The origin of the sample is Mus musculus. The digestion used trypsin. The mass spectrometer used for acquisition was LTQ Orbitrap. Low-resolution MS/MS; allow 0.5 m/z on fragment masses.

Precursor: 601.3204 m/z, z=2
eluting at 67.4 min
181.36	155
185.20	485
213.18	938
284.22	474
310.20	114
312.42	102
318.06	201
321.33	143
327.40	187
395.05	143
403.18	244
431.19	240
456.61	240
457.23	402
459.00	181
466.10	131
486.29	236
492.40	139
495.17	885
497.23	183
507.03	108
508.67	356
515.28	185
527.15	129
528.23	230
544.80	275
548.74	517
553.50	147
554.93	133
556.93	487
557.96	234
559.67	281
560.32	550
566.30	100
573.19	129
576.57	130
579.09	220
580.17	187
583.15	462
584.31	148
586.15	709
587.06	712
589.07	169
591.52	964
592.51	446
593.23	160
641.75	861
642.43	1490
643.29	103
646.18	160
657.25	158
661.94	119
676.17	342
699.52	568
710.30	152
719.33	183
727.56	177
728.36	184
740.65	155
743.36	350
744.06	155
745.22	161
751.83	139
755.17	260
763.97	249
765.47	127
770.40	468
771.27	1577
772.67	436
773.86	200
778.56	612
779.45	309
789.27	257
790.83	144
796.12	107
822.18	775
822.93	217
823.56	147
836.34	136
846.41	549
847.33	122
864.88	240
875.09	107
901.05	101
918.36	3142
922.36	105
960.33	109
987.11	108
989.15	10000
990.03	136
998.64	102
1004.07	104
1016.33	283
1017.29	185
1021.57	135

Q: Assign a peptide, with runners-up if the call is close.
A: IVAFENAFER(+6.02) [99%]

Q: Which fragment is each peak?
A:
457.23	y3
528.23	y4
642.43	y5
771.27	y6
918.36	y7
989.15	y8
495.17	y8^2
544.80	y9^2
213.18	b2
284.22	b3
431.19	b4
560.32	b5
185.20	a2
403.18	a4
643.29	y5 isotope
990.03	y8 isotope

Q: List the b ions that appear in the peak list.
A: b2, b3, b4 and b5.